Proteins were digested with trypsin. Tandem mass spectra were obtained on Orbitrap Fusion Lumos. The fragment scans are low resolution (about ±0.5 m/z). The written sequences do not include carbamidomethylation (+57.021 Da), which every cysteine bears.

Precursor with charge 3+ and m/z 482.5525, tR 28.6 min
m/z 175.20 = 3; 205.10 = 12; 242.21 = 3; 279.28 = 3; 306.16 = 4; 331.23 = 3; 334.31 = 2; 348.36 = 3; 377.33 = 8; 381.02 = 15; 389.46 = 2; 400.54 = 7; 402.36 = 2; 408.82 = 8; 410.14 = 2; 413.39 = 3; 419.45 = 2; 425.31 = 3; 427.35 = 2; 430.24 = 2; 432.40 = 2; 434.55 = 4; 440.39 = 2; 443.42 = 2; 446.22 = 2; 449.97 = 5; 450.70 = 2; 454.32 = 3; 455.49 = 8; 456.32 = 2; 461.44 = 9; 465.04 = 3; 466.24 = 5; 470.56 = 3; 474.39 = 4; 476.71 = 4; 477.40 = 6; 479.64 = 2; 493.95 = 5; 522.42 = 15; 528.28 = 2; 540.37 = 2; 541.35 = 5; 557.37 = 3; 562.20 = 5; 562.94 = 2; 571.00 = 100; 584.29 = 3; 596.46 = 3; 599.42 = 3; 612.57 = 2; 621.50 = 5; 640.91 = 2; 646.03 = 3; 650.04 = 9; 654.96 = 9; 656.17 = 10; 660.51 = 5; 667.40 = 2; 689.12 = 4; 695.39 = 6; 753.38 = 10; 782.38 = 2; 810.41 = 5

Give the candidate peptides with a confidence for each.
M[+15.9949]GTPGGEGGEPERR
P(correct): 99%

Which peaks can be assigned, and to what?
175.20 [y1 +R]; 331.23 [y2 +R]; 557.37 [y4 +PE]; 522.42 [y10²⁺]; 571.00 [y11²⁺ +P]; 650.04 [y13²⁺ +GT]; 205.10 [b2 +M[+15.9949]G]; 306.16 [b3 +T]; 381.02 [b9²⁺ or y11³⁺]

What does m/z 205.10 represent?
m/z 205.10 is labelled b2, which refers to the first 2 residues (MG), charge 1+.